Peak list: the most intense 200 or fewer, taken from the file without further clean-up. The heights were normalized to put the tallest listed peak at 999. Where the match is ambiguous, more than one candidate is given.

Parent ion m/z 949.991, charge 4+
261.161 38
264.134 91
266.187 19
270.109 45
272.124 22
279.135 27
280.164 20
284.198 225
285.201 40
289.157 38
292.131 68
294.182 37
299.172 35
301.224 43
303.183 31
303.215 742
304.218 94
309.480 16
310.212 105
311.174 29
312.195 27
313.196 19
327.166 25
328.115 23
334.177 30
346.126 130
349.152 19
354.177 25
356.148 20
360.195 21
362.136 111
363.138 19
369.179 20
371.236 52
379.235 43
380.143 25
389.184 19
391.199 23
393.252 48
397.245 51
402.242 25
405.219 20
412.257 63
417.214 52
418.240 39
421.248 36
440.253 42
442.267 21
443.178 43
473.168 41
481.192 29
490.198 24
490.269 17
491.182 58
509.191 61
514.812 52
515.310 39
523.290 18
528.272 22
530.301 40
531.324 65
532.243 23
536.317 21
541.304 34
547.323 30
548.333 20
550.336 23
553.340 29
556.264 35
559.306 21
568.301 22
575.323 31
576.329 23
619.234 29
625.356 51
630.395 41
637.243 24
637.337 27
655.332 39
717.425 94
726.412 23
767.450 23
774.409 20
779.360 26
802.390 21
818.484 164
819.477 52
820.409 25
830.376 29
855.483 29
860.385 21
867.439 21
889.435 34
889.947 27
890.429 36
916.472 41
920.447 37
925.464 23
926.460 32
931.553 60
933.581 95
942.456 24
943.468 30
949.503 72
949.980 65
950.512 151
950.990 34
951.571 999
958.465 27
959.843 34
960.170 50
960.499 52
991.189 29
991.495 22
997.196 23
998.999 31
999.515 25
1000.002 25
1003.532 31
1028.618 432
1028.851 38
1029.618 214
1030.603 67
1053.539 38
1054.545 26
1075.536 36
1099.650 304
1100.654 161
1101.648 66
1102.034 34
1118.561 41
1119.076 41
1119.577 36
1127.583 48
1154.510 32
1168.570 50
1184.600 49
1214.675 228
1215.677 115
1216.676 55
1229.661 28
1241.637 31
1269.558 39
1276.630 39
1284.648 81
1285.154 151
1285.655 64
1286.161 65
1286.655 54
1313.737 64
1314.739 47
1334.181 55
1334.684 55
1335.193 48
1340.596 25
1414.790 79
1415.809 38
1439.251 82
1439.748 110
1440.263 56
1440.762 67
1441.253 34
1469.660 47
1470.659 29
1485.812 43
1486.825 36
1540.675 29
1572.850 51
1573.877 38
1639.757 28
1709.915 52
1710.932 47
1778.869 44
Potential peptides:
- GILQYSEEPIVSIDQKGDDHSATVDAPLTSVIDKR 99%
Modified residues: none | Formula: C164H266N44O59 | Monoisotopic mass: 3795.9167 Da | Intensity explained: 55% | Cleavages seen: 23 of 34 | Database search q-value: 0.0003 | Protein's organism: Nitrospira moscoviensis | Observed mass: 3795.935 Da | Order not fixed by the main ion series: G1-L3, S6-E8, P9-I10, S12-I13, D14-K16, G17-D19, K34-R35
Explained peaks:
ion	m/z
y2	303.215
y3	418.240
y4	531.324
y5	630.395
y6	717.425
y7	818.484
y8	931.553
y9	1028.618
y9^2	514.812
y10	1099.650
y10^2	550.336
y11	1214.675
y12	1313.737
y13	1414.790
y14	1485.812
y15	1572.850
y16	1709.915
y19^2	998.999
y22^2	1184.600
y24^2	1284.648
y25^2	1334.181
y27^2	1439.251
y27^3	959.843
b3	284.198
b4	412.257
b5	575.323
b8	920.447
b11	1229.661
y2-H2O	285.201
y21-NH3^2	1118.561
b3-H2O	266.187
a5	547.323
int. QY-CO	264.134
int. QY	292.131
int. PLT-H2O	294.182
int. PIV	310.212
int. PLT	312.195
int. SEE-H2O	328.115
int. SEE	346.126
int. EEP	356.148
int. YSE-H2O	362.136
int. YSE	380.143
int. PIVS	397.245
int. SEEP	443.178
int. YSEE	509.191
int. PIVSID	625.356
y2 13C	304.218
int. YSE-H2O 13C	363.138
y9^2 13C	515.310
b5 13C	576.329
y27^3 13C	960.170
y27^3 13C2	960.499
y9 13C	1029.618
y10 13C	1100.654
y10 13C2	1101.648
y11 13C	1215.677
y11 13C2	1216.676
y24^2 13C	1285.154
y24^2 13C2	1285.655
y24^2 13C3	1286.161
y12 13C	1314.739
y25^2 13C	1334.684
y25^2 13C2	1335.193
y27^2 13C	1439.748
y14 13C	1486.825
y16 13C	1710.932

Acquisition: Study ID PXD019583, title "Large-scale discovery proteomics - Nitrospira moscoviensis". Sample organism: Nitrospira moscoviensis. Sample conditions: strain: M-1; genome: NZ_CP011801.1; material: cells; medium: NOB mineral salts medium with nitrite; setting: membrane bioreactor, steady state; extract: membrane protein fraction (DDM solubilised). Proteolysis was carried out with trypsin. Recorded on Q Exactive.